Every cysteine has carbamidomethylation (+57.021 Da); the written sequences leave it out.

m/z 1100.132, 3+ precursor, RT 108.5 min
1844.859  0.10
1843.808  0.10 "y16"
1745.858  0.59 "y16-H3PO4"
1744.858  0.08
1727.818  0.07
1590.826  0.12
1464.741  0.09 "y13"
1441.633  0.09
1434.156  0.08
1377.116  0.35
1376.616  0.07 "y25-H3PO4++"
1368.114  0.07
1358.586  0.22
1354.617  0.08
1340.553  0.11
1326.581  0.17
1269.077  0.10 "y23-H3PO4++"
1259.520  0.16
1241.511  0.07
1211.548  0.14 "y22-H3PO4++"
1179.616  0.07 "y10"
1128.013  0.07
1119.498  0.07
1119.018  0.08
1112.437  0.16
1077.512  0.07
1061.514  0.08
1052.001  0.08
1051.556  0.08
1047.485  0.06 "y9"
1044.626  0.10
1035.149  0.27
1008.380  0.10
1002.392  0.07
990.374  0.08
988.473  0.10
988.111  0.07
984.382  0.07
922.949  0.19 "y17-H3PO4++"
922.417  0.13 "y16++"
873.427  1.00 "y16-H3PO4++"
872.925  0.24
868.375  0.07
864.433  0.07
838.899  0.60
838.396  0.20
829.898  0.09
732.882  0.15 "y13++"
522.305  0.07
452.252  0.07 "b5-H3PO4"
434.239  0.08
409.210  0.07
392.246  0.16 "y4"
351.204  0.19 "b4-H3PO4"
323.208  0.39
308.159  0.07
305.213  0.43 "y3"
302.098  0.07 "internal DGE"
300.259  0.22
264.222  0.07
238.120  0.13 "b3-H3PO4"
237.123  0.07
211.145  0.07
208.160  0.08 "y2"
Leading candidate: AS(ph)PITNDGEDEFVPS(ph)DGLDK(+4)DEYTFSPGK(+4)
Estimated confidence: very likely
Alternatives: none in contention
Modified residues: phosphorylation on S2, phosphorylation on S15, a SILAC label on K20 and a SILAC label on K29
Monoisotopic mass: 3297.3767 Da
Explained intensity: 40%
Bond coverage: 7 of 28
Organism: Homo sapiens
Neutral mass: 3297.374 Da
Residues the ladder does not order: A1-V13, P14-D16, G17-D19, D21-F25, G28-K29

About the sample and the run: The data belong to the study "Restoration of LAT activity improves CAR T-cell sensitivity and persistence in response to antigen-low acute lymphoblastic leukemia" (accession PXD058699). The sample originates from Homo sapiens. The study asks why CD22BBz CAR T-cells respond poorly to antigen-low leukemia, using SILAC phosphoproteomics. CD22BBz CAR Jurkat cells were co-incubated for 15 minutes with NALM6 cells expressing wild-type or low CD22. Heavy and light CAR-Jurkat cells were mixed per replicate, with label-flip in two of four replicates. Sample conditions: strain: Jurkat (CD22BBz CAR clone) co-incubated with NALM6; material: cells; time: 15 min co-incubation; extract: phosphopeptides (TiO2 and Fe-NTA enrichment); fraction: high pH fraction 5. Peptides were generated by digestion with trypsin. For these measurements the instrument was Q Exactive HF-X and fragmentation was done by HCD.